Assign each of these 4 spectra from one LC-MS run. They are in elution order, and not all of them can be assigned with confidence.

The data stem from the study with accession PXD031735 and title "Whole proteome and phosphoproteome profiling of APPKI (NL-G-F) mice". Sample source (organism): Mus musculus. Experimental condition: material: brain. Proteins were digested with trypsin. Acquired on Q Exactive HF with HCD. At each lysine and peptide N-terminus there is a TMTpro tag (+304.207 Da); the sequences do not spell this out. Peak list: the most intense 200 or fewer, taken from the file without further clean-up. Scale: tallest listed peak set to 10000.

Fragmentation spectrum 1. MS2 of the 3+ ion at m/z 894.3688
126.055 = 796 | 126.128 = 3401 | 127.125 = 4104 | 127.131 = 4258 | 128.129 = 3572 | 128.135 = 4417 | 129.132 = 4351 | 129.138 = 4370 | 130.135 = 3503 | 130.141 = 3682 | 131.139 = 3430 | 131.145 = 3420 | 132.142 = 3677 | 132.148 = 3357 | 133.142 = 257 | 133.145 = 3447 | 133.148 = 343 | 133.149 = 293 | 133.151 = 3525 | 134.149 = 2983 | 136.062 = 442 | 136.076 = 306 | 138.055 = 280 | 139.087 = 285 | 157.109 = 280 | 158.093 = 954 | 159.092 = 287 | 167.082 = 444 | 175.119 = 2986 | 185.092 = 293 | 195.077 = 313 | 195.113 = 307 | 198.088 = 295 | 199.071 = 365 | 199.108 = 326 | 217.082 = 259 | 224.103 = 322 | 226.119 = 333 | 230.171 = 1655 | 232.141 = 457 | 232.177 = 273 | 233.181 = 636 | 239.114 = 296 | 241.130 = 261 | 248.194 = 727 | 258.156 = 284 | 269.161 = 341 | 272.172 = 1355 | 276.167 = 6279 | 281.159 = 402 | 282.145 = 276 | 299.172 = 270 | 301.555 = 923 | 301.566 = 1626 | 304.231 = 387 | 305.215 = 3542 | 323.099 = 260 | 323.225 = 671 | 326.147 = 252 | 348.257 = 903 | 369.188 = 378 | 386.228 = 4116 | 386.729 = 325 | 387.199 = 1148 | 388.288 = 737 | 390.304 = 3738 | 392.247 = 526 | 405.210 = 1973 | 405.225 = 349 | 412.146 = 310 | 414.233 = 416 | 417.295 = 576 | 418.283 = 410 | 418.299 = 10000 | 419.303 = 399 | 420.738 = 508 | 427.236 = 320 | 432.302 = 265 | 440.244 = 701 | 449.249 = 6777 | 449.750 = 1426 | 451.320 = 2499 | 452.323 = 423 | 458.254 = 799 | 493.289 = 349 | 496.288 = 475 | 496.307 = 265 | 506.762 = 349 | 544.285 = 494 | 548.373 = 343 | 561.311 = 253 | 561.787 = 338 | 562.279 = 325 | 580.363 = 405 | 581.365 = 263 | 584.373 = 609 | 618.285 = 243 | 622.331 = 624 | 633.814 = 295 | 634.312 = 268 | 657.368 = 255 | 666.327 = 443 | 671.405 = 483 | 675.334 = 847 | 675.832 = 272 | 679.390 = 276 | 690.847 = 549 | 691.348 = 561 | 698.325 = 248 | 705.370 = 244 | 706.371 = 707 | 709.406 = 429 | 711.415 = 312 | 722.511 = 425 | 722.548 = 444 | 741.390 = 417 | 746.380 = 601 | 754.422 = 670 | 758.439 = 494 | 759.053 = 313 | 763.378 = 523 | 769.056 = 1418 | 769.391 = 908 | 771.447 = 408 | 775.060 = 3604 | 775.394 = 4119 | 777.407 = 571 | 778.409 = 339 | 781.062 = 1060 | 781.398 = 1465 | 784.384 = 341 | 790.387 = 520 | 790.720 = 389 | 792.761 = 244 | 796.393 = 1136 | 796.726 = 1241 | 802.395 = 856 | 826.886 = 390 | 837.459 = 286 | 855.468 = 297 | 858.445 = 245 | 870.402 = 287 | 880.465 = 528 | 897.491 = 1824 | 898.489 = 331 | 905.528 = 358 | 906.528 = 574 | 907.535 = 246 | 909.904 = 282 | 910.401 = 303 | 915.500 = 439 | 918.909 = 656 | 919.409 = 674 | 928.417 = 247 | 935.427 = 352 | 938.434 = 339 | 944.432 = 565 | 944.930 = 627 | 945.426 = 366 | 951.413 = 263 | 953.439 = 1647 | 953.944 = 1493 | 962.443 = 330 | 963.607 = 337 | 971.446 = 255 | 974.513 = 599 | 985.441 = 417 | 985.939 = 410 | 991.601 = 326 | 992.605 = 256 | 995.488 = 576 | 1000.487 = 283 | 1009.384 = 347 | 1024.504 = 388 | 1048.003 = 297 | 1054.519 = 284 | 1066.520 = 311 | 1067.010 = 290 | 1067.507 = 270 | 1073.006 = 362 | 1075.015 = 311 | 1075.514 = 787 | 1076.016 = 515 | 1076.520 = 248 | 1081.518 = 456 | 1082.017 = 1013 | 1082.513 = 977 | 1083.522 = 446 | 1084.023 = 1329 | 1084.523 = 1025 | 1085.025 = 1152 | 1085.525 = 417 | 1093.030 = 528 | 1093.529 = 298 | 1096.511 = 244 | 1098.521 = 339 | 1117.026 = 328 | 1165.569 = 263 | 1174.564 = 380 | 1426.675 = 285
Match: LPS[Phospho]SSSEM[Oxidation]GS[Phospho]QDGS[Phospho]PLRETR
Estimated probability: 0.25
Other contenders: LPSS[Phospho]SSEM[Oxidation]GS[Phospho]QDGS[Phospho]PLRETR (confidence 0.20); LPSSS[Phospho]SEM[Oxidation]GS[Phospho]QDGS[Phospho]PLRETR (confidence 0.15); LPSSSS[Phospho]EM[Oxidation]GS[Phospho]QDGS[Phospho]PLRETR (confidence 0.15)
The peaks do not settle the modification site.
Ions assigned for the leading candidate: reporter ion = 126.128, reporter ion = 127.125, reporter ion = 127.131, reporter ion = 128.129, reporter ion = 128.135, reporter ion = 129.132, reporter ion = 129.138, reporter ion = 130.135, reporter ion = 130.141, reporter ion = 131.139, reporter ion = 131.145, reporter ion = 132.142, reporter ion = 132.148, reporter ion = 133.142, reporter ion = 133.145, reporter ion = 133.148, reporter ion = 133.149, reporter ion = 133.151, reporter ion = 134.149, y1-H2O = 157.109, y1-NH3 = 158.093, y1 = 175.119, internal-SE-H2O = 199.071, internal-SE = 217.082, y2-H2O = 258.156, y2 = 276.167, y4(2+) = 281.159, cleaved tag = 305.215, y6(2+) = 386.228, y6(2+) iso1 = 386.729, y3-H2O = 387.199, a1 = 390.304, y3 = 405.210, b1 = 418.299, b1 iso1 = 419.303, y7-H3PO4(2+) = 420.738, y8-H3PO4(2+) = 449.249, y8-H3PO4(2+) iso1 = 449.750, internal-PLRE = 496.288, y9-H3PO4(2+) = 506.762, y4-NH3 = 544.285, y4 = 561.311, b3-H3PO4 = 584.373, y5-NH3 = 657.368, b4-H3PO4 = 671.405, y6-NH3 = 754.422, b5-H3PO4 = 758.439, y6 = 771.447, y8-H3PO4 = 897.491, y8-H3PO4 iso1 = 898.489, b7-H3PO4 = 974.513

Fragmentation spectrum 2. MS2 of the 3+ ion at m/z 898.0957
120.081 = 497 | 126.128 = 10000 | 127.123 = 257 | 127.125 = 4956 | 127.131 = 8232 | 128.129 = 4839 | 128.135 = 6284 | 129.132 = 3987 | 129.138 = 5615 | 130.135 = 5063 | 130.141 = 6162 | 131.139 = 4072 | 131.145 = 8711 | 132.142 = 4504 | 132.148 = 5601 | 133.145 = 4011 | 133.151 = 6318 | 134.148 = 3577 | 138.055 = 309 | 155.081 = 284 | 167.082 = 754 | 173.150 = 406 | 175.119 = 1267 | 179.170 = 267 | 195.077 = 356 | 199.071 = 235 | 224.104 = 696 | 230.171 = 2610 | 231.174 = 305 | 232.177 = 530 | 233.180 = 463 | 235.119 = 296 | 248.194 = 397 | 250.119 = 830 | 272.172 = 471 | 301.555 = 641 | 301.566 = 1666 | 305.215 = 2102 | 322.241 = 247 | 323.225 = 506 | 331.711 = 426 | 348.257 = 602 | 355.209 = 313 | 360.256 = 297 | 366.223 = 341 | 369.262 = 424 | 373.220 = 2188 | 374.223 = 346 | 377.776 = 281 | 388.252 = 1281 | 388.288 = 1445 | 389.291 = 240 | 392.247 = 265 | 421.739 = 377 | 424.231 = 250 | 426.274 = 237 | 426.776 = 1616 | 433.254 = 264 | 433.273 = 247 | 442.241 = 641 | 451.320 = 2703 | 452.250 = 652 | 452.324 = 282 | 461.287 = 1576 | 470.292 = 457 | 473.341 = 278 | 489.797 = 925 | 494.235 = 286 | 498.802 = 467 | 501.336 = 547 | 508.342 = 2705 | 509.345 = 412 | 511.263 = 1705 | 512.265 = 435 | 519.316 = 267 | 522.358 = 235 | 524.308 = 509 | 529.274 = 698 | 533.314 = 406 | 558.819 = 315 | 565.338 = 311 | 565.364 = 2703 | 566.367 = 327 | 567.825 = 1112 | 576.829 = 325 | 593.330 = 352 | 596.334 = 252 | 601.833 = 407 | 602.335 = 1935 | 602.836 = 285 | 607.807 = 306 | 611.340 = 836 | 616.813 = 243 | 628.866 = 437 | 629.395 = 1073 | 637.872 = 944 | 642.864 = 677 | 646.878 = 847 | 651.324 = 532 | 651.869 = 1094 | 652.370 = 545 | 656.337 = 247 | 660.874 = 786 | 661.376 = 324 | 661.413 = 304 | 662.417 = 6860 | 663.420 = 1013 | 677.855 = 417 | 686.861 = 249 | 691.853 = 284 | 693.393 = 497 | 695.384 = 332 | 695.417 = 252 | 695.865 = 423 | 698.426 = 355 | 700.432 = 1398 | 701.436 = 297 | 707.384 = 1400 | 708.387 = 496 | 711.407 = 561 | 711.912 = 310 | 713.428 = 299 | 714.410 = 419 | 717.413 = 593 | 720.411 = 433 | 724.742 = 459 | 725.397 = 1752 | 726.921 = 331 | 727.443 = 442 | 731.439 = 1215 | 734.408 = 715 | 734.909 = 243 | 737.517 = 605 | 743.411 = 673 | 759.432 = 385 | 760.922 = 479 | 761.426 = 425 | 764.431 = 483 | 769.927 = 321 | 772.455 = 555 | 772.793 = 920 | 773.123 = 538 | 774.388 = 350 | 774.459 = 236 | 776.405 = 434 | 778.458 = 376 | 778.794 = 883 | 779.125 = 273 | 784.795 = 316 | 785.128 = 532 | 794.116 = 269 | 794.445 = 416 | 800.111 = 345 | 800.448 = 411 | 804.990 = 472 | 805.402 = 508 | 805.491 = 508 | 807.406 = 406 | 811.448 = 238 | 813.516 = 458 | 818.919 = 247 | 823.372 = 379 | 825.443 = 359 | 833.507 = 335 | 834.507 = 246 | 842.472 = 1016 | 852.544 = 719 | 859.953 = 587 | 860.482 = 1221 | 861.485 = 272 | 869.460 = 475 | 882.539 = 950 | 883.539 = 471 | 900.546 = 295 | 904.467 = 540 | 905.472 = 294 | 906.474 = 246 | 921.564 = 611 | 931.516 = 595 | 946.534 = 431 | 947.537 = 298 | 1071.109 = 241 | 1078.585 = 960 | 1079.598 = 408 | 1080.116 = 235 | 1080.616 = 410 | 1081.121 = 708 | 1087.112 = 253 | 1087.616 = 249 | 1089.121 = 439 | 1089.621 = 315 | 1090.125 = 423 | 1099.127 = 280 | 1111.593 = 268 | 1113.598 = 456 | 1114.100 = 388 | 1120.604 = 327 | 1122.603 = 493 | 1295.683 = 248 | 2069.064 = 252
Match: KDS[Phospho]GSSS[Phospho]VFAES[Phospho]PGGK
Estimated probability: 0.40
Other contenders: KDS[Phospho]GSS[Phospho]SVFAES[Phospho]PGGK (confidence 0.35); KDSGS[Phospho]SS[Phospho]VFAES[Phospho]PGGK (confidence 0.05); KDSGS[Phospho]S[Phospho]SVFAES[Phospho]PGGK (confidence 0.05)
The peaks do not settle the modification site.
Ions assigned for the leading candidate: F immonium = 120.081, reporter ion = 126.128, reporter ion = 127.123, reporter ion = 127.125, reporter ion = 127.131, reporter ion = 128.129, reporter ion = 128.135, reporter ion = 129.132, reporter ion = 129.138, reporter ion = 130.135, reporter ion = 130.141, reporter ion = 131.139, reporter ion = 131.145, reporter ion = 132.142, reporter ion = 132.148, reporter ion = 133.145, reporter ion = 133.151, reporter ion = 134.148, cleaved tag = 305.215, y4(2+) = 331.711, y5-H3PO4(2+) = 366.223, b1(2+) = 369.262, b2(2+) = 426.776, y1 = 451.320, y1 iso1 = 452.324, b3-H3PO4(2+) = 461.287, b4-H3PO4(2+) = 489.797, y2 = 508.342, y2 iso1 = 509.345, b5-H3PO4(2+) = 533.314, y3 = 565.364, y3 iso1 = 566.367, b6-H3PO4(2+) = 576.829, b6-H2O(2+) = 616.813, y4 = 662.417, y4 iso1 = 663.420, y5-H3PO4 = 731.439, b1 = 737.517, b10-H3PO4(2+) = 818.919, b2 = 852.544, y6-H3PO4 = 860.482, y6-H3PO4 iso1 = 861.485, b3-H3PO4 = 921.564, y7-H3PO4 = 931.516, y8-H3PO4 = 1078.585, y8-H3PO4 iso1 = 1079.598

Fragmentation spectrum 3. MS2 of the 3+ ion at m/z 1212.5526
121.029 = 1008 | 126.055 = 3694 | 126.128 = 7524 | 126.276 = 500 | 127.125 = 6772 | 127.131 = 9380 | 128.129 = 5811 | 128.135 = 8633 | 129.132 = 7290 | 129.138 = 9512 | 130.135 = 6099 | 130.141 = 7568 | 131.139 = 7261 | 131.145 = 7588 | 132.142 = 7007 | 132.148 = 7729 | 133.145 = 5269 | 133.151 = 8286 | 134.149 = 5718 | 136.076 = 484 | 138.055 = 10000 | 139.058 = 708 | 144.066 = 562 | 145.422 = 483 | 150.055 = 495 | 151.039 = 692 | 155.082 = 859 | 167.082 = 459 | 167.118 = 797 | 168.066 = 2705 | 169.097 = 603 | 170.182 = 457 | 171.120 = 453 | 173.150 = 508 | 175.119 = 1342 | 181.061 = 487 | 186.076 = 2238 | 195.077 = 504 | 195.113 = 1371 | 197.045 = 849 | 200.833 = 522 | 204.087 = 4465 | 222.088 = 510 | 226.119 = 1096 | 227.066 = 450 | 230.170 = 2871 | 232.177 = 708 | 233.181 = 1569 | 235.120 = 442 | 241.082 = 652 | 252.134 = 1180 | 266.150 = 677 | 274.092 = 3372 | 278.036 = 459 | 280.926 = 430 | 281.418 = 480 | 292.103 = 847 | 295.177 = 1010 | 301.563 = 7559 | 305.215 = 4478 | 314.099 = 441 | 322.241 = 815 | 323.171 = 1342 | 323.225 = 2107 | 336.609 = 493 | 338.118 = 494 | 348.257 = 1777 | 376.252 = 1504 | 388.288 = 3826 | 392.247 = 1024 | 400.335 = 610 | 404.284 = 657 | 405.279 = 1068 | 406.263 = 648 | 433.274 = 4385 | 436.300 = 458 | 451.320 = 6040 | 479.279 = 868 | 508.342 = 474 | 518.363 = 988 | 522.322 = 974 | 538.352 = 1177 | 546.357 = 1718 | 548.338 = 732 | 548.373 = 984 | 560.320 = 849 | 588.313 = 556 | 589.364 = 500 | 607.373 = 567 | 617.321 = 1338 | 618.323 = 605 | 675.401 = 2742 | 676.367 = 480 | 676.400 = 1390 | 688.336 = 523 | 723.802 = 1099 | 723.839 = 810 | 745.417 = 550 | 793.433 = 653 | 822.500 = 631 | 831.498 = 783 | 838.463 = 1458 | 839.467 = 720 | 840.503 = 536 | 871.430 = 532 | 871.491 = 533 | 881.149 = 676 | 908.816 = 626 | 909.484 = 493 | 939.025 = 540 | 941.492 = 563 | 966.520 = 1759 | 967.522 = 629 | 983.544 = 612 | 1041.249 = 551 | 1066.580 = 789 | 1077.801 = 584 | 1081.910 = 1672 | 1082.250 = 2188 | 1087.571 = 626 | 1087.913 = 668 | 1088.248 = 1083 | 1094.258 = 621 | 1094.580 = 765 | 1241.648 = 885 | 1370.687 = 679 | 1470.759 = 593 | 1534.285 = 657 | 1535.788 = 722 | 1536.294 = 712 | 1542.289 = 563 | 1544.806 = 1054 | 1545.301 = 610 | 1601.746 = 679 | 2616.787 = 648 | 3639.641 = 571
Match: QLEYQQFEDDKLS[Phospho]QRS[Phospho]S[Phospho]S[Phospho]SK
Estimated probability: 0.80
Other contenders: QLEYQQFEDDKLS[Phospho]QRS[Phospho]S[Phospho]SS[Phospho]K (confidence 0.05)
The peaks do not settle the modification site.
Ions assigned for the leading candidate: reporter ion = 126.128, reporter ion = 127.125, reporter ion = 127.131, reporter ion = 128.129, reporter ion = 128.135, reporter ion = 129.132, reporter ion = 129.138, reporter ion = 130.135, reporter ion = 130.141, reporter ion = 131.139, reporter ion = 131.145, reporter ion = 132.142, reporter ion = 132.148, reporter ion = 133.145, reporter ion = 133.151, reporter ion = 134.149, Y immonium = 136.076, cleaved tag = 305.215, a1 = 405.279, b1 = 433.274, y1 = 451.320, a2 = 518.363, y2 = 538.352, b2 = 546.357, y3-H3PO4 = 607.373, b3 = 675.401, b3 iso1 = 676.400, b4 = 838.463, b4 iso1 = 839.467, b5 = 966.520, b5 iso1 = 967.522, b7 = 1241.648, b8 = 1370.687

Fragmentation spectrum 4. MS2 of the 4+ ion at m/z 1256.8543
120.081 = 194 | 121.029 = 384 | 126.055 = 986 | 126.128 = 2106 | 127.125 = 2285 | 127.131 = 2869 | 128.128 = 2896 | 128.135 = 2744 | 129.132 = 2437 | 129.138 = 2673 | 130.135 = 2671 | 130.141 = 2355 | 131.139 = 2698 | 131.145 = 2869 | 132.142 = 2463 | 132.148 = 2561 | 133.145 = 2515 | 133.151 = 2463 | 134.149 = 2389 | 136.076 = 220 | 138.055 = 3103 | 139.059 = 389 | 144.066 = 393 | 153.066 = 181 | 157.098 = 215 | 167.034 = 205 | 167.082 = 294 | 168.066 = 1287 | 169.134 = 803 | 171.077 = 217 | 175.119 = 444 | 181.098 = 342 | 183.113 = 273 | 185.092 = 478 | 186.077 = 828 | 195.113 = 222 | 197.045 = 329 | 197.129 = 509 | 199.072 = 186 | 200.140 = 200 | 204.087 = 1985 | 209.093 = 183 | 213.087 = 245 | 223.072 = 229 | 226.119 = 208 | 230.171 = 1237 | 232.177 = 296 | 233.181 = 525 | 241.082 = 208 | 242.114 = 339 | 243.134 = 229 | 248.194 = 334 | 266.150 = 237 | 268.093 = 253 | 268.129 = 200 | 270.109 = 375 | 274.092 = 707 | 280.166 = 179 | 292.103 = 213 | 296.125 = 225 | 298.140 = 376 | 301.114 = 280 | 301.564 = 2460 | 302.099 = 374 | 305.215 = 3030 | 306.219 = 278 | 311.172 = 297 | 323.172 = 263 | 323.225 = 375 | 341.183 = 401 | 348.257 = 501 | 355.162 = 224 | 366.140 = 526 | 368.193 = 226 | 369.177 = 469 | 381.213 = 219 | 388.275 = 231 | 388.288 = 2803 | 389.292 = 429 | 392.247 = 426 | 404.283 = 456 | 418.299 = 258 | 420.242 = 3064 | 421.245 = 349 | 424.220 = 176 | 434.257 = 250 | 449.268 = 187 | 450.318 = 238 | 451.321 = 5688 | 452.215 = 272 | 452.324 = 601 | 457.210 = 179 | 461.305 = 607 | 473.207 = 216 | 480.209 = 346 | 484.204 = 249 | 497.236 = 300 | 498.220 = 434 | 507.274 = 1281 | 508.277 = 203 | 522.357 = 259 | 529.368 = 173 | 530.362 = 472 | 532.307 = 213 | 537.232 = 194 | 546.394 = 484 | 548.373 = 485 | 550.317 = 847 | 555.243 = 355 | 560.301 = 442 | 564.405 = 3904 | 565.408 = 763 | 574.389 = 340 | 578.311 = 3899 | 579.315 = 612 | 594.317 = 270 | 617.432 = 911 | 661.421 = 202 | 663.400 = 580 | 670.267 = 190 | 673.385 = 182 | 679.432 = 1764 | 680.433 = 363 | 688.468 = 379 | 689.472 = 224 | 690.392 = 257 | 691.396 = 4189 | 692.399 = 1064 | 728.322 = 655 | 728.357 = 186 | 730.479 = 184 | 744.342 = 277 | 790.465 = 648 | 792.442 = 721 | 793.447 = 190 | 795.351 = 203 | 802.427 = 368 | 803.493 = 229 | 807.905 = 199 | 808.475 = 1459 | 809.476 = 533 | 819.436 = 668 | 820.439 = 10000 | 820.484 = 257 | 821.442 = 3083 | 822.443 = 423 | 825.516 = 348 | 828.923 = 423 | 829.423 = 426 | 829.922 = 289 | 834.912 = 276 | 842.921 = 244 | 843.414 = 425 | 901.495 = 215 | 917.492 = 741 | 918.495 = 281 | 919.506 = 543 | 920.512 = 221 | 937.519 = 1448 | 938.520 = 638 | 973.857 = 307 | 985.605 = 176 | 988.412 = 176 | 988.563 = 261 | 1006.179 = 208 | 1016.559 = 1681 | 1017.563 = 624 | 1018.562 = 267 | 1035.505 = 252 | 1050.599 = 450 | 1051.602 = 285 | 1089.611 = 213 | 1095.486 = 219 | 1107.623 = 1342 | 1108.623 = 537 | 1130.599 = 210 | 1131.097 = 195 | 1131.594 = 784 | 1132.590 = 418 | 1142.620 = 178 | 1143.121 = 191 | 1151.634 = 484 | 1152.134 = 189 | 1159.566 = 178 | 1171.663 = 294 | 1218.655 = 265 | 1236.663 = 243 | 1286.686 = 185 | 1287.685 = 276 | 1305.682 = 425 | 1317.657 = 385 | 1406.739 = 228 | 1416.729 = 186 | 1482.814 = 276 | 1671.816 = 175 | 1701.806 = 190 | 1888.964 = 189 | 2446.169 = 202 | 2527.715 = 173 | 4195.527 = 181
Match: DSALEPVNGEVM[Oxidation]DAALKPS[Phospho]LTTEDEDSTS[Phospho]EGLEEDLK as its M+1 isotope
Estimated probability: 0.15
Other contenders: DSALEPVNGEVM[Oxidation]DAALKPSLTTEDEDS[Phospho]TS[Phospho]EGLEEDLK as its M+1 isotope (confidence 0.15); DSALEPVN[Deamidated]GEVM[Oxidation]DAALKPS[Phospho]LT[Phospho]TEDEDSTSEGLEEDLK (confidence 0.10); DSALEPVNGEVM[Oxidation]DAALKPSLT[Phospho]TEDEDSTS[Phospho]EGLEEDLK as its M+1 isotope (confidence 0.10)
Ions assigned for the leading candidate: reporter ion = 126.128, reporter ion = 127.125, reporter ion = 127.131, reporter ion = 128.128, reporter ion = 128.135, reporter ion = 129.132, reporter ion = 129.138, reporter ion = 130.135, reporter ion = 130.141, reporter ion = 131.139, reporter ion = 131.145, reporter ion = 132.142, reporter ion = 132.148, reporter ion = 133.145, reporter ion = 133.151, reporter ion = 134.149, internal-PV-CO = 169.134, internal-PV = 197.129, internal-LE = 243.134, internal-NGE = 301.114, cleaved tag = 305.215, cleaved tag iso1 = 306.219, internal-PVN = 311.172, internal-PVNG = 368.193, a1 = 392.247, b1 = 420.242, b1 iso1 = 421.245, y1 = 451.321, y1 iso1 = 452.324, internal-PVNGE = 497.236, b2 = 507.274, b2 iso1 = 508.277, internal-KP = 530.362, y2-H2O = 546.394, a3 = 550.317, b3-H2O = 560.301, y2 = 564.405, y2 iso1 = 565.408, b3 = 578.311, b3 iso1 = 579.315, internal-ALK = 617.432, y3-H2O = 661.421, a4 = 663.400, b4-H2O = 673.385, y3 = 679.432, y3 iso1 = 680.433, internal-AALK = 688.468, internal-AALK iso1 = 689.472, b4 = 691.396, b4 iso1 = 692.399, y10-NH3(2+) = 744.342, y4-H2O = 790.465, a5 = 792.442, a5 iso1 = 793.447, b5-H2O = 802.427, y4 = 808.475, y4 iso1 = 809.476, b5 = 820.439, b5 iso1 = 821.442, b5 iso2 = 822.443, b6 = 917.492, b6 iso1 = 918.495, y5-H2O = 919.506, y5-H2O iso1 = 920.512, y5 = 937.519, y5 iso1 = 938.520, a7 = 988.563, b7 = 1016.559, b7 iso1 = 1017.563, b7 iso2 = 1018.562, y6 = 1050.599, y6 iso1 = 1051.602, y7-H2O = 1089.611, y7 = 1107.623, y7 iso1 = 1108.623, b8 = 1130.599, b8 iso1 = 1131.594, b8 iso2 = 1132.590, y8-H2O = 1218.655, y8 = 1236.663, y9-H3PO4 = 1305.682, y10-H3PO4 = 1406.739